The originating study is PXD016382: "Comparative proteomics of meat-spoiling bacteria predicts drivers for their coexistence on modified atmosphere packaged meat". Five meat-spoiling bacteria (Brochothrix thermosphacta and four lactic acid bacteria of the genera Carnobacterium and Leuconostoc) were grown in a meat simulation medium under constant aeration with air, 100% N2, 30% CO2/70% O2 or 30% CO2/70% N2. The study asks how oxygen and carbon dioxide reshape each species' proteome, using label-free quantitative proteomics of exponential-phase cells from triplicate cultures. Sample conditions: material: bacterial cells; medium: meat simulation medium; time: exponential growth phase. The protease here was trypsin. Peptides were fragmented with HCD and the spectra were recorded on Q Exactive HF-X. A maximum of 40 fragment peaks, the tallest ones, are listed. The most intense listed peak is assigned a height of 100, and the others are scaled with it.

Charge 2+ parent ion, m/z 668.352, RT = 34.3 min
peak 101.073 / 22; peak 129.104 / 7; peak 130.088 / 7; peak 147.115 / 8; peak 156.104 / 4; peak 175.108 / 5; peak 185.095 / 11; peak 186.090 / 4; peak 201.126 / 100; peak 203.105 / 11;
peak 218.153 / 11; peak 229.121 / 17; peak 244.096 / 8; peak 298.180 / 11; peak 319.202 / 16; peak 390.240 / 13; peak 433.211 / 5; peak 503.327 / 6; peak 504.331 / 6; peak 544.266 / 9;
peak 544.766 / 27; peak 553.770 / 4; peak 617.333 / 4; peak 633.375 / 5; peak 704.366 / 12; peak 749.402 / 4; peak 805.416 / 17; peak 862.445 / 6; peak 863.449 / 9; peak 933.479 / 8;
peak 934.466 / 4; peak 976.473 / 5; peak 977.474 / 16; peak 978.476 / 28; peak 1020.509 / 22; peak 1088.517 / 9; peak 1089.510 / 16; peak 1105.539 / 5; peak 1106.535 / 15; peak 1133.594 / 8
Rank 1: TTLSQTSAIEER
Match confidence: very strong
Modifications: none
Formula: C54H94N16O23
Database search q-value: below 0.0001
Identified fragments: y3 +EER 433.211; y5 +AI 617.333; y6 +S 704.366; y7 +T 805.416; y8 +Q 933.479; y9 +S 1020.509; y10 +L 1133.594; b2 +TT 203.105; b2-H2O 185.095; b3-H2O 298.180; a2 175.108; immonium Q 101.073
Likely interfering peptide: DIQDNDELATAK (2+, m/z 666.83): y1 147.115; y2 218.153; b2 229.121; y3 319.202; y4 390.240; y5 503.327; y9 976.473